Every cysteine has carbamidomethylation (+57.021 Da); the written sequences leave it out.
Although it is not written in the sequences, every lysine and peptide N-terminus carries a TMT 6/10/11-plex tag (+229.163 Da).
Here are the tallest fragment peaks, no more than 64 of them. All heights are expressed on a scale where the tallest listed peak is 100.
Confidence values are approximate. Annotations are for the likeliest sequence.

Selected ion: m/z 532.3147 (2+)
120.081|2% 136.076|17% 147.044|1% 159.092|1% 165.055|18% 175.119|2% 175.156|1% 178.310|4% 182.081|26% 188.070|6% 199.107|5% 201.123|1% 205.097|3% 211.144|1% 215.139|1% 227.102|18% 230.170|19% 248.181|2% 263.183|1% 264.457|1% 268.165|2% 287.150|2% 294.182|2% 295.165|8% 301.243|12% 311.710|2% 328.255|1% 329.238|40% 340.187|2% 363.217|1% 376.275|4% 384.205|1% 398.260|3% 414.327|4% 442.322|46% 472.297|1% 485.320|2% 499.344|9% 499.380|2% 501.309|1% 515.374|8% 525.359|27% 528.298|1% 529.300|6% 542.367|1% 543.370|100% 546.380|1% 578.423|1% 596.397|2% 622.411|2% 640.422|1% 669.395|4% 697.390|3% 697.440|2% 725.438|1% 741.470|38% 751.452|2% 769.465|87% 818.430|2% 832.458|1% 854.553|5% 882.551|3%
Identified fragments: 543.370 b3, 769.465 b5, 442.322 b2, 329.238 b1, 741.470 a5, 525.359 b3-H2O, 182.081 y1, 230.170 intact tag, 227.102 PE internal, 136.076 imm Y, 301.243 a1, 295.165 y2, 515.374 a3, 199.107 TP internal, 854.553 a6, 414.327 a2, 882.551 b6, 751.452 b5-H2O, 622.411 b4-H2O, 340.187 PEL internal, 640.422 b4, 215.139 LT internal
Likeliest peptide: VLTPELY
Est. probability: 99%
Error: -1.5 ppm; Intensity explained: 82%; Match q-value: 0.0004; Species: Mus musculus; Precursor neutral mass: 1062.615 Da; Cleavage: one end was not made by the enzyme

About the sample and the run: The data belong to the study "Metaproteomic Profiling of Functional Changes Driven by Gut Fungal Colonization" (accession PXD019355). Species of origin: Mus musculus. Conditions of this sample: material: jejunal tissue. Proteolytic enzyme: trypsin. Mass spectrometer: Orbitrap Fusion Lumos. Fragmentation method: HCD.